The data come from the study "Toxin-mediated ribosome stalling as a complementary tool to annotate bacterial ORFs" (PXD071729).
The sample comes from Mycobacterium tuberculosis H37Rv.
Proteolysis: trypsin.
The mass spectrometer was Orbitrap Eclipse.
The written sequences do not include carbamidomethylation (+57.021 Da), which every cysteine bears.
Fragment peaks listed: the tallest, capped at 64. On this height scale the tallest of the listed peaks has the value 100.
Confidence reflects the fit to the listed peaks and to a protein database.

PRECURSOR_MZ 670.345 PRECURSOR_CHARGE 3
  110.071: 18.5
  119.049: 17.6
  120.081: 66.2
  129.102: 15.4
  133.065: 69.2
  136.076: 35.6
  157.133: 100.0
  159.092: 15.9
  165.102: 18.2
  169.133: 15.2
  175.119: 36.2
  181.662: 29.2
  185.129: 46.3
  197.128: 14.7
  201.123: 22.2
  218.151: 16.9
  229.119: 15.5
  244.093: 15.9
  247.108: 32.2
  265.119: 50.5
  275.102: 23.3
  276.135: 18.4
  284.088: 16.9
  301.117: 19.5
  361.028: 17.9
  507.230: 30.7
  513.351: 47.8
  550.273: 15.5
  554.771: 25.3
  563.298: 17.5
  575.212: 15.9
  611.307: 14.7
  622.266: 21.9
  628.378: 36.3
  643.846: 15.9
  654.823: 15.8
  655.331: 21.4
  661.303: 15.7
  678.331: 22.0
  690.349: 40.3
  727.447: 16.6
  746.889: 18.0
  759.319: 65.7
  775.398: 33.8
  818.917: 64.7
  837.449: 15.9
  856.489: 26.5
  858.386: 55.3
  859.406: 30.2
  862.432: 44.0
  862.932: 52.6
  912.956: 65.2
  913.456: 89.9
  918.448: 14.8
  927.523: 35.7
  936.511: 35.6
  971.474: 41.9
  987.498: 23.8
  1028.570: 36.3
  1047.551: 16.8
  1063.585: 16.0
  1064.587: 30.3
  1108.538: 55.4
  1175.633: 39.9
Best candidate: ALTSSGLASLHLVHDW(diox)NR
ID confidence: high
Mods: dioxidation on W16
Formula: C87H137N27O28
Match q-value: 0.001
Protein's organism: Mycobacterium tuberculosis
Observed mass: 2008.013 Da
Stretches of unproven order: A1-L2, W16-N17
Marked peaks: y_1 at 175.12 | y_3 at 507.23 | y_4 at 622.27 | y_5 at 759.32 | y_6 at 858.39 | y_7 at 971.47 | y_8 at 1108.54 | y_8^2+ at 554.77 | y_9^2+ at 611.31 | y_10^2+ at 654.82 | y_11^2+ at 690.35 | y_12^2+ at 746.89 | y_13^2+ at 775.40 | y_14^2+ at 818.92 | y_15^2+ at 862.43 | y_16^2+ at 912.96 | b_2 at 185.13 | a_2 at 157.13 | imm. H at 110.07 | imm. W at 159.09 | y_15^2+ iso1 at 862.93 | y_16^2+ iso1 at 913.46